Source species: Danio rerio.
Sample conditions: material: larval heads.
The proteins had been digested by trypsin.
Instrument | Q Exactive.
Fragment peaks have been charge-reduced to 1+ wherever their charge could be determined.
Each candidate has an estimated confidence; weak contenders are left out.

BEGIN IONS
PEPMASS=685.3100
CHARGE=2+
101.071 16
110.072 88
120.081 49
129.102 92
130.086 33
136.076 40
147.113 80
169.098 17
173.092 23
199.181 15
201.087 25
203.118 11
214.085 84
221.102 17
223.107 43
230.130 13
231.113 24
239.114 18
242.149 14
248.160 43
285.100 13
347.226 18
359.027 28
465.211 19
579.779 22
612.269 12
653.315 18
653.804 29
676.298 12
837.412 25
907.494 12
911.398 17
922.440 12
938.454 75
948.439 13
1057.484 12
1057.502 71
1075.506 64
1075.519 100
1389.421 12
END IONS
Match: FM(ox)HTFNNDVTK
Confidence in the match: 90%
Elemental formula: C60H88N16O19S
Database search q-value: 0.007
From protein: Protein disulfide-isomerase A4 (pdia4, Q1ECX9)
Residues: 333-343
Species: Danio rerio
Measured neutral mass: 1368.605 Da
Order not fixed by the main ion series: F1-M2, F5-D8
Marked peaks: 147.113 y1 | 248.160 y2 | 347.226 y3 | 837.412 y7 | 938.454 y8 | 1075.519 y9 | 612.269 b10^2 | 129.102 y1-H2O | 130.086 y1-NH3 | 1057.502 y9-H2O | 231.113 b2-CH4SO | 653.315 parent-CH4SO^2 | 221.102 HT-H2O internal | 239.114 HT internal | 285.100 M(ox)H internal | 110.072 imm. H | 120.081 imm. F